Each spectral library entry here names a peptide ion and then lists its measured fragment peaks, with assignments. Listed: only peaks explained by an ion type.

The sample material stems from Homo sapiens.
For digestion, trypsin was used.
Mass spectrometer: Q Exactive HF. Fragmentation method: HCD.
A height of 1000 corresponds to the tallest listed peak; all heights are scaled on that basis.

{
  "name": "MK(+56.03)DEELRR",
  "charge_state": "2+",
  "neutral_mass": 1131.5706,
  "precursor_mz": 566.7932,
  "mzs": [86.097, 104.054, 112.088, 175.120, 287.177, 300.155, 314.194, 316.169, 342.695, 351.699, 409.213, 427.281, 431.196, 492.761, 501.273, 556.322, 557.787, 558.283, 560.244, 573.346, 685.362, 702.391, 800.391, 817.414, 930.472, 958.470, 984.509],
  "intensities": [99, 495, 208, 837, 81, 86, 54, 315, 64, 1000, 184, 48, 230, 140, 231, 102, 153, 405, 49, 59, 118, 111, 554, 184, 47, 229, 103],
  "ion": ["Imm-L/I", "Imm-M", "Imm-R-NH3", "y(1)", "y(4)++", "int(K(+56.03)D)", "y(2)-NH3", "b(2)", "y(5)-H2O++", "y(5)++", "y(6)++", "y(3)-NH3", "b(3)", "y(7)-NH3++", "y(7)++", "y(4)-NH3", "parent-H2O++", "parent-NH3++", "b(4)", "y(4)", "y(5)-NH3", "y(5)", "y(6)-NH3", "y(6)", "a(7)", "b(7)", "y(7)-NH3"]
}
Conf.: 90%

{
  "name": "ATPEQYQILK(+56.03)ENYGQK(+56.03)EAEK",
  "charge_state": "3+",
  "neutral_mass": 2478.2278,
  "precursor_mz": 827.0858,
  "mzs": [173.092, 199.108, 227.104, 242.151, 258.146, 286.179, 292.130, 296.161, 298.215, 314.173, 347.193, 355.163, 370.210, 405.212, 427.253, 428.216, 458.229, 476.239, 518.225, 646.281, 660.358, 690.321, 718.355, 759.367, 771.399, 788.416, 801.353, 818.375, 845.439, 931.459, 1008.494, 1044.556, 1122.548, 1145.548, 1234.560, 1251.583, 1435.710],
  "intensities": [89, 115, 240, 105, 89, 103, 134, 119, 237, 306, 279, 542, 97, 98, 104, 142, 91, 281, 170, 461, 373, 132, 115, 581, 98, 105, 104, 124, 1000, 136, 499, 94, 540, 123, 296, 497, 206],
  "ion": ["b(2)", "int(TP)", "int(PE)", "a(3)", "y(2)-H2O", "int(K(+56.03)E-CO)", "int(QY)", "int(K(+56.03)E-H2O)", "int(LK(+56.03))", "int(K(+56.03)E)", "y(3)", "int(PEQ)", "int(GQK(+56.03))", "int(YQI)", "int(LK(+56.03)E)", "int(K(+56.03)EN)", "y(4)-H2O", "y(4)", "int(PEQY)", "int(PEQYQ)", "y(5)", "b(6)", "y(11)++", "int(PEQYQI)", "y(6)-NH3", "y(6)", "b(7)-NH3", "b(7)", "y(7)", "b(8)", "y(8)", "b(9)", "y(9)", "y(18)-NH3++", "y(10)-NH3", "y(10)", "y(11)"]
}
Conf.: 90%